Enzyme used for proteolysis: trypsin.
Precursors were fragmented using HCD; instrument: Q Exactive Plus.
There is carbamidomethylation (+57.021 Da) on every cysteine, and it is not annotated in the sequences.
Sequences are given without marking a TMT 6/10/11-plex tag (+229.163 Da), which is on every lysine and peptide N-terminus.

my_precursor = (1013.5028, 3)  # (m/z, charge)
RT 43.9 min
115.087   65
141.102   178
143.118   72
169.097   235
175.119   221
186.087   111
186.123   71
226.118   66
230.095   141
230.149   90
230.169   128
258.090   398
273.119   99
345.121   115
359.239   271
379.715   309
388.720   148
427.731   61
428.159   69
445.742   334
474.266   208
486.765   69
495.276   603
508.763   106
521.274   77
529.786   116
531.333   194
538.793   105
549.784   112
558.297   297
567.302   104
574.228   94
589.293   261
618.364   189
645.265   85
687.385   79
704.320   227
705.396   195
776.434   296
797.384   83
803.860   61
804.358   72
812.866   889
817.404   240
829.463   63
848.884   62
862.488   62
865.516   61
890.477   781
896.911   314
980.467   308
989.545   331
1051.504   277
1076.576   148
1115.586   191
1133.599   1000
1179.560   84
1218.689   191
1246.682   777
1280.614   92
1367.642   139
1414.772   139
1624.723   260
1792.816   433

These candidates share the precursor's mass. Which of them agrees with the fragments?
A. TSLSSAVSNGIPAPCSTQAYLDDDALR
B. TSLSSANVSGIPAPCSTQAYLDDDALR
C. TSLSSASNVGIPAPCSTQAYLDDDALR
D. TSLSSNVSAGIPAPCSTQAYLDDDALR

The answer is B.

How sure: near certain, 99%
Annotated peaks: 175.119 = y1, 359.239 = y3, 474.266 = y4, 589.293 = y5, 704.320 = y6, 817.404 = y7, 980.467 = y8, 1051.504 = y9, 1179.560 = y10, 1280.614 = y11, 1367.642 = y12, 1624.723 = y14, 812.866 = y14^2+, 1792.816 = y16, 896.911 = y16^2+, 531.333 = b3, 618.364 = b4, 705.396 = b5, 776.434 = b6, 890.477 = b7, 989.545 = b8, 1076.576 = b9, 1133.599 = b10, 1246.682 = b11, 1414.772 = b13, 803.860 = y14-H2O^2+, 804.358 = y14-NH3^2+, 687.385 = b5-H2O, 1115.586 = b10-H2O, 862.488 = a7, 1218.689 = a11, 141.102 = int PA-CO, 169.097 = int PA, 186.087 = int AN, 230.095 = int PC-CO, 258.090 = int PC, 273.119 = int SAN, 345.121 = int PCS, 574.228 = int PCSTQ, 645.265 = int PCSTQA, 230.169 = whole tag